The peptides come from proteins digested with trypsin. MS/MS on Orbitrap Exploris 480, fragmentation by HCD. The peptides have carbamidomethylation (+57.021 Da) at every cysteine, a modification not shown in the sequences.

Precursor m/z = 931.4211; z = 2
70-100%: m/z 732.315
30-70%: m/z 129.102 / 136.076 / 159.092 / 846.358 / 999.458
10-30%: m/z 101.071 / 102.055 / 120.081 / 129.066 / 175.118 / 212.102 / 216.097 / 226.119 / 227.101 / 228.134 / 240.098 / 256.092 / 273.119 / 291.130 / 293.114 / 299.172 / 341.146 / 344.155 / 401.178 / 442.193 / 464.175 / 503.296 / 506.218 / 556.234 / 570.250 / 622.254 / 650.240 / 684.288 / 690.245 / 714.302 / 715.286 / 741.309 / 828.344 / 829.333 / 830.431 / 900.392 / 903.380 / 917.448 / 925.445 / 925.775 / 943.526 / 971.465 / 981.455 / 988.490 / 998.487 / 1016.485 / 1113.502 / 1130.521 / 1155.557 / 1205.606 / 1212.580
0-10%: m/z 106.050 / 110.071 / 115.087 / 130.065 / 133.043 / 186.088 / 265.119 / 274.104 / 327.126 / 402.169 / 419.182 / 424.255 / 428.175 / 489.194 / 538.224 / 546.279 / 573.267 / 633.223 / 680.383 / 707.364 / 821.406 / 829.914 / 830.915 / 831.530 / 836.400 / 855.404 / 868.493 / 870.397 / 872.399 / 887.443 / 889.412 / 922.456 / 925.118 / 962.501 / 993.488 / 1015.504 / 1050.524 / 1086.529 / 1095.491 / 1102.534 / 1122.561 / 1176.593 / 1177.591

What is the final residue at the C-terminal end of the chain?
S, serine.

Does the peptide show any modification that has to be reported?
No modifications to list.

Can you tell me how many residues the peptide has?
Residues: 17.

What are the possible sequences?
#1 YEGNWGPLVNPESQQGS (confidence 99%)

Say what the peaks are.
101.071 = imm Q, 102.055 = imm E, 106.050 = y1, 136.076 = imm Y, 159.092 = imm W, 186.088 = int(QG), 212.102 = int(NP), 216.097 = int(SQ), 227.101 = int(PE), 265.119 = a2, 273.119 = y3-H2O, 274.104 = y3-NH3, 291.130 = y3, 293.114 = b2, 341.146 = int(NPE), 344.155 = int(SQQ), 401.178 = y4-H2O, 419.182 = y4, 424.255 = int(PLVN), 428.175 = int(NPES), 442.193 = int(PESQ), 464.175 = b4, 489.194 = y5-NH3, 506.218 = y5, 570.250 = int(PESQQ), 633.223 = b5-NH3, 690.245 = b6-NH3, 714.302 = y7-H2O, 715.286 = y7-NH3, 732.315 = y7, 828.344 = y8-H2O, 829.333 = y8-NH3, 846.358 = y8, 900.392 = b8-NH3, 988.490 = a9, 999.458 = b9-NH3, 1016.485 = b9, 1102.534 = a10, 1113.502 = b10-NH3, 1130.521 = b10, 1155.557 = y11, 1212.580 = y12

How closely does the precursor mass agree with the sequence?
The theoretical value, m/z 931.4212, yields a relative error of -0.1 ppm.

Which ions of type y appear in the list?
y1, y3, y4, y5, y7, y8, y11 and y12.

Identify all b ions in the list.
b2, b4, b9 and b10.

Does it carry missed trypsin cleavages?
No missed cleavages.